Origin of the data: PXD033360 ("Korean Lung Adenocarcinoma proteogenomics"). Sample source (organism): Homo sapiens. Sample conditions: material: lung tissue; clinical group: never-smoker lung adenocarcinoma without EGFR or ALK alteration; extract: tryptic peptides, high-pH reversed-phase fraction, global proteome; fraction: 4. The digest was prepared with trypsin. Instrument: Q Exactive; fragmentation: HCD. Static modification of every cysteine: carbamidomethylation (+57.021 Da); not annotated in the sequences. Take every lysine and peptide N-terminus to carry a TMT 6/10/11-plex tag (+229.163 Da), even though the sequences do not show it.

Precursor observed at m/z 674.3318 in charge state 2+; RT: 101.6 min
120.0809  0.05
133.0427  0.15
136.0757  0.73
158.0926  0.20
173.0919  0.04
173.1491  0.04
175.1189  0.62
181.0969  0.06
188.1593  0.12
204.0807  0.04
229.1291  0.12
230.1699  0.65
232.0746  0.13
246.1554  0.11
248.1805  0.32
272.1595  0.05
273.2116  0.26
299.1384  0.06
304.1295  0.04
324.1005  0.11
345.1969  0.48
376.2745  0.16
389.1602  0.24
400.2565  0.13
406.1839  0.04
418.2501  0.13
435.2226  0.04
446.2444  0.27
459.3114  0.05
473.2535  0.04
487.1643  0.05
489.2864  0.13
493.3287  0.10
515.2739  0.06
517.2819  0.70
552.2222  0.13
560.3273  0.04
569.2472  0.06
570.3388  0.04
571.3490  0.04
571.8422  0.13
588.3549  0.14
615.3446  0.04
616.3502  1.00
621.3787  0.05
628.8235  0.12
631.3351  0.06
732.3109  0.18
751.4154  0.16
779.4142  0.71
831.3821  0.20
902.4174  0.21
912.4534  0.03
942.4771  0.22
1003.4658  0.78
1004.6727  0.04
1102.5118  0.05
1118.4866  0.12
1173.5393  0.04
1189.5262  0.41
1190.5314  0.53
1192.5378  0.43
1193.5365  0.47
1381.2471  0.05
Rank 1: DTAVYYCAR - confident
PTMs: only the fixed ones; Calculated mass: 1346.6492 Da; Matched intensity: 68%; Bond coverage: 8 of 8; Measured neutral mass: 1346.649 Da; Residues whose order the peaks leave open: none
Fragment ions: 616.3502 = b4, 1003.4658 = y8, 136.0757 = imm(Y), 779.4142 = b5, 517.2819 = b3, 230.1699 = intact tag, 175.1189 = y1, 345.1969 = b1, 446.2444 = b2, 389.1602 = y3-NH3, 942.4771 = b6, 902.4174 = y7, 158.0926 = y1-NH3, 831.3821 = y6, 732.3109 = y5, 751.4154 = a5, 133.0427 = imm(C(cam)), 588.3549 = a4, 232.0746 = internal CA, 418.2501 = a2, 552.2222 = y4-NH3, 489.2864 = a3, 229.1291 = y2-NH3, 246.1554 = y2, 324.1005 = internal YC, 569.2472 = y4, 487.1643 = internal YYC, 272.1595 = internal TAV, 1102.5118 = b7, 204.0807 = internal CA-CO, 173.0919 = internal TA, 406.1839 = y3, 435.2226 = internal TAVY, 1173.5393 = b8